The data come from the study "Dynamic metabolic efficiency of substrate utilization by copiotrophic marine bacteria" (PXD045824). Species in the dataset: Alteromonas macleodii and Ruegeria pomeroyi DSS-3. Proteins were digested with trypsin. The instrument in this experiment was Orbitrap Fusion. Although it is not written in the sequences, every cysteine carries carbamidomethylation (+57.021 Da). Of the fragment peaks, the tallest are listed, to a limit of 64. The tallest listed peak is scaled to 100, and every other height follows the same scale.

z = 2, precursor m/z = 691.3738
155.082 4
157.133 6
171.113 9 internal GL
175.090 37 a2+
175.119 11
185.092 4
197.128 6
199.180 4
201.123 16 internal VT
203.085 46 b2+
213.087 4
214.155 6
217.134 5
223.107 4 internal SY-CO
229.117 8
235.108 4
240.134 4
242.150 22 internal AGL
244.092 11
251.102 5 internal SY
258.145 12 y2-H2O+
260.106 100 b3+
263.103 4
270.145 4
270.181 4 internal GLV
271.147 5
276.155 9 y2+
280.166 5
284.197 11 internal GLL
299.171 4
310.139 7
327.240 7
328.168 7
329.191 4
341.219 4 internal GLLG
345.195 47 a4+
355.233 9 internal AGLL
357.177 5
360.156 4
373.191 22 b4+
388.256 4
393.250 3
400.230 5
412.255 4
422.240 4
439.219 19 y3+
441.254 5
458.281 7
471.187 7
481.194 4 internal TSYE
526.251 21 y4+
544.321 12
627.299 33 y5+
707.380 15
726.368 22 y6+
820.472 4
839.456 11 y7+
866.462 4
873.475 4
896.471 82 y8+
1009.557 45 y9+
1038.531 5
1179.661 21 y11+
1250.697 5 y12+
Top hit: MAGLLGLVTSYEK
How sure: very strong
Modified residues: none | Mass error: +0.5 ppm | Matched intensity: 74%